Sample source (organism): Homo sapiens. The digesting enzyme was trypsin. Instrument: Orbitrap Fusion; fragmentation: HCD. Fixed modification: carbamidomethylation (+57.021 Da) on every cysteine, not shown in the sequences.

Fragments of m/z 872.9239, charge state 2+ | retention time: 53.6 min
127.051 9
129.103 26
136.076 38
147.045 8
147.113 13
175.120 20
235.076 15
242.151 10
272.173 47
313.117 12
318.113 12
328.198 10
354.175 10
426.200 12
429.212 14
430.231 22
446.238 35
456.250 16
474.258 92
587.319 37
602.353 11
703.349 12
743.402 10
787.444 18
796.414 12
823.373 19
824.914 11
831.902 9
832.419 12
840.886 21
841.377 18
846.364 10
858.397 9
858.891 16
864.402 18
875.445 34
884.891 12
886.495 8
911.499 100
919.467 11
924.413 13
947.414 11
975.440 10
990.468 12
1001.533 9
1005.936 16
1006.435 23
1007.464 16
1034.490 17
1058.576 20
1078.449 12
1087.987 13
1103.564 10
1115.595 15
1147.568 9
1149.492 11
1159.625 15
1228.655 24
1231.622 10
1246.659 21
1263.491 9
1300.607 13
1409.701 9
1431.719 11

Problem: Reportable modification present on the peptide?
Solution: Reportable modification: yes; oxidation on M1.

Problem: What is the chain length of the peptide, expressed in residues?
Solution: 16 residues long.

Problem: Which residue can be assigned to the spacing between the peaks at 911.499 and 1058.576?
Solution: Observed difference: 147.077. Matching residue: phenylalanine (F). Residue mass: 147.068.

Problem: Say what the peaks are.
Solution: 175.12 = y(1), 587.32 = y(5), 743.40 = y(7), 911.50 = y(9), 456.25 = y(9)²⁺, 1058.58 = y(10), 1159.63 = y(11), 1246.66 = y(12), 1409.70 = y(13), 235.08 = b(2), 1228.66 = y(12)-H2O, 318.11 = b(3)-H2O, 864.40 = prec-NH3²⁺, 136.08 = immonium Y

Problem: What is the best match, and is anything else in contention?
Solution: M(+15.99)STYSTFPAGVPVSER (99%)